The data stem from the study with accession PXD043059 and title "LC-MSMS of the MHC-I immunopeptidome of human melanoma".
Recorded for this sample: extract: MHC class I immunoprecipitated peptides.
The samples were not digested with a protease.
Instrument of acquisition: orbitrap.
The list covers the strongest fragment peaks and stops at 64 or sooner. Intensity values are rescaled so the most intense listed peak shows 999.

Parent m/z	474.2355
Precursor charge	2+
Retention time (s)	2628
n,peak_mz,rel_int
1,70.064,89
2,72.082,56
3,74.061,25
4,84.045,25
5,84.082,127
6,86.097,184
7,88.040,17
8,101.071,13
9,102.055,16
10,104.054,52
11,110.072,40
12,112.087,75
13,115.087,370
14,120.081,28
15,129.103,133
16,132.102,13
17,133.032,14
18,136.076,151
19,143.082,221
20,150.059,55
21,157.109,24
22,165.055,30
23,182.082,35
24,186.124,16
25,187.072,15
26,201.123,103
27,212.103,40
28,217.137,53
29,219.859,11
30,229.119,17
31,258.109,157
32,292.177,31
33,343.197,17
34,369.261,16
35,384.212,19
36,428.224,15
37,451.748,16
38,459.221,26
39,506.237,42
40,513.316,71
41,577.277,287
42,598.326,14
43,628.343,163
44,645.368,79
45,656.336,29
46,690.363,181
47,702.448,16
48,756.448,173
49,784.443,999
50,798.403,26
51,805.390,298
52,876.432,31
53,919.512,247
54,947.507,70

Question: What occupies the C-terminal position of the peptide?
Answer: The residue is methionine (M).

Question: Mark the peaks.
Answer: 150.059 = y1 +M, 506.237 = y4 +RAE, 577.277 = y5 +A, 690.363 = y6 +I, 805.390 = y7 +D, 876.432 = y8 +A, 143.082 = b2 +AA, 258.109 = b3 +D, 598.326 = b6 +IAR, 798.403 = b8 +AE, 115.087 = a2, 428.224 = int ARAE, 84.045 = Imm-E-H2O, 86.097 = Imm-L/I, 88.040 = Imm-D, 102.055 = Imm-E, 104.054 = Imm-M, 112.087 = Imm-R-NH3

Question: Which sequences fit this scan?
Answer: AADIARAEM, probability 99%

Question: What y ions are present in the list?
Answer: y1, y4, y5, y6, y7 and y8.

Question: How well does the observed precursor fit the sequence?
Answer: The calculated m/z comes out at 474.2344, for an error of +2.4 ppm.

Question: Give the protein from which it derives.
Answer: Laminin subunit beta-1 (LAMB1, P07942), residues 1565 to 1573.